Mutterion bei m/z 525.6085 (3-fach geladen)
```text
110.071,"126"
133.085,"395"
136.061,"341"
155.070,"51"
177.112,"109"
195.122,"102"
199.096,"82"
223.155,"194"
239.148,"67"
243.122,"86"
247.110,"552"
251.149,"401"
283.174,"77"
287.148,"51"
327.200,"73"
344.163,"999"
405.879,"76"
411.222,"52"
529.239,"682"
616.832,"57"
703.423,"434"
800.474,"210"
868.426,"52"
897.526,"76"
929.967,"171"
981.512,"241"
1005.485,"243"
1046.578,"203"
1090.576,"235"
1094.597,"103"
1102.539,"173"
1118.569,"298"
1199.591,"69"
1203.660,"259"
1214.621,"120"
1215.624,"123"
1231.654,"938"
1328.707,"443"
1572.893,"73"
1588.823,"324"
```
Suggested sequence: HLYDPKNHILPPM (confidence 0.99)
PTMs: none
Formula: C73H111N19O18S
Precursor mass error: -2.4 ppm
Share of listed intensity explained: 68%
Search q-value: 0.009
Species: Mus musculus
Observed mass: 1573.804 Da
Residues the ladder does not order: H1-L2, Y3-D4, P5-K6, P12-M13
Peak labels: 110.071: H immonium; 223.155: a2+; 247.110: y2+; 251.149: b2+; 344.163: y3+; 411.222: y7++; 529.239: b4+; 703.423: int(PKNHIL); 868.426: b7+; 1005.485: b8+; 1046.578: y9+; 1090.576: a9+; 1118.569: b9+; 1203.660: a10+; 1214.621: b10-NH3+; 1215.624: b10-NH3+ isotope; 1231.654: b10+; 1328.707: b11+

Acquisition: The sample originates from Mus musculus. Sample details: material: mesenchymal stromal cells; extract: H2-Kb-bound peptides (MHC class I immunoprecipitation). Proteolysis was carried out with trypsin. The mass spectrometer was Orbitrap Fusion Lumos.